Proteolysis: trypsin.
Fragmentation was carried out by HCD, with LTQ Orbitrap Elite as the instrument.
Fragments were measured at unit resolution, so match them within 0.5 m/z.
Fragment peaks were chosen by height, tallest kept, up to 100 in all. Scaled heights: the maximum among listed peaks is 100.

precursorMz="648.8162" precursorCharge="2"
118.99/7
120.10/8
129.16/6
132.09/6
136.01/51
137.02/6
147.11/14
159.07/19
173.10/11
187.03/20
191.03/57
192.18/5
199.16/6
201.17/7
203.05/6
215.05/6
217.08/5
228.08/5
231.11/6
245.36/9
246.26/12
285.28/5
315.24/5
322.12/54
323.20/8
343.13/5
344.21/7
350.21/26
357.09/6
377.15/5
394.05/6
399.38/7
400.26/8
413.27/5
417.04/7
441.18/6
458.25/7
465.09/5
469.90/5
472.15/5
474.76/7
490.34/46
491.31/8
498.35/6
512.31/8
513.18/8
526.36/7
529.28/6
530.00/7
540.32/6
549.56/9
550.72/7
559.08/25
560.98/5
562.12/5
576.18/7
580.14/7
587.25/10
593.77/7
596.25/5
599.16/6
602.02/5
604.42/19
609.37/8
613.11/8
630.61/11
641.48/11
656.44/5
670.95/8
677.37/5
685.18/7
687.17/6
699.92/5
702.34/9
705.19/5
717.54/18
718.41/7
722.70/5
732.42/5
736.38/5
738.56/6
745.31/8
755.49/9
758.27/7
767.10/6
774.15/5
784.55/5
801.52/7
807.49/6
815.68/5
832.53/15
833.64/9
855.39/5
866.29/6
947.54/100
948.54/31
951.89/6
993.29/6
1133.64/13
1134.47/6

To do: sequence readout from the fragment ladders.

The precursor is at m/z 648.8162, its charge is 2+, and its neutral mass is 1295.618 Da.

Take water plus a proton (19.018) as the start and read the y series from the C-terminus:
y1 147.11: +128.09 = K/Q
y2 246.26: +99.15 = V
y4 490.34: +244.08 = a gap, perhaps D + E, or F + P, or L/I + M, or M(+15.99) + P
y5 604.42: +114.08 = N
y6 717.54: +113.12 = L/I
y7 832.53: +114.99 = D
y8 947.54: +115.01 = D
y9 1133.64: +186.10 = W
The gap from the last y ion to the whole peptide (MH+) is 162.99, which corresponds to Y

b series, N-terminal residue first, counted from a proton (1.007):
b2 350.21: +349.20 = a gap, perhaps W + Y
b? 807.49: +457.28 = an open gap

Reading, N- to C-terminus: YWDDLN[244.08]V(K/Q) (unresolved stretches are given as masses). Any L could be I.

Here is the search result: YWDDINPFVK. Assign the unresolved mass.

PF accounts for the 244.08 gap (calc. 244.121).
Whole peptide: calculated 1295.619 Da, measured 1295.618.

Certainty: very high, 99%
Peak labels: y8 947.54, a2 322.12, y4 490.34, y8 iso1 948.54, b2 350.21, imm. W 159.07, y5 604.42, y6 717.54, y7 832.53, y1 147.11, y9 1133.64, y2 246.26, y7 iso1 833.64, y4 iso1 491.31, imm. F 120.10, y6 iso1 718.41, y9 iso1 1134.47, y1-H2O 129.16, b6 807.49